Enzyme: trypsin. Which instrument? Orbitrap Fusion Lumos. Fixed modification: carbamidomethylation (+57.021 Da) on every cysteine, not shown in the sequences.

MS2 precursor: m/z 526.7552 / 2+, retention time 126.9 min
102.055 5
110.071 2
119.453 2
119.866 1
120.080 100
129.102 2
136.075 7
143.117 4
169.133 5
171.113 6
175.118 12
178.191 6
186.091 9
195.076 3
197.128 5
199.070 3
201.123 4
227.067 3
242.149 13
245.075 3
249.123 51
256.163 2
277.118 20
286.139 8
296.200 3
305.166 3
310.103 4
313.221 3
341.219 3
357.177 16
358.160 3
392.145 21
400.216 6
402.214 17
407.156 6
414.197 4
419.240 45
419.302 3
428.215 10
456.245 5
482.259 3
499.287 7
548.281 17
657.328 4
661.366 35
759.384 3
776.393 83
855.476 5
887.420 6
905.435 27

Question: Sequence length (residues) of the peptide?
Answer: Residues: 8.

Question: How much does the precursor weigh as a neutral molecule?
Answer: It is 1051.496 Da, since (m/z − 1.00728) × 2 gives that value.

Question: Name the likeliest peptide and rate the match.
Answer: FEDLEPFR
Assignment confidence: confident
Competing matches: none

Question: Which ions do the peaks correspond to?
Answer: 102.055 immonium E; 120.080 immonium F; 175.118 y1; 227.067 internal-ED-H2O; 245.075 internal-ED; 249.123 a2; 277.118 b2; 358.160 internal-EDL; 392.145 b3; 402.214 y3-NH3; 419.240 y3; 548.281 y4; 661.366 y5; 776.393 y6; 887.420 y7-H2O; 905.435 y7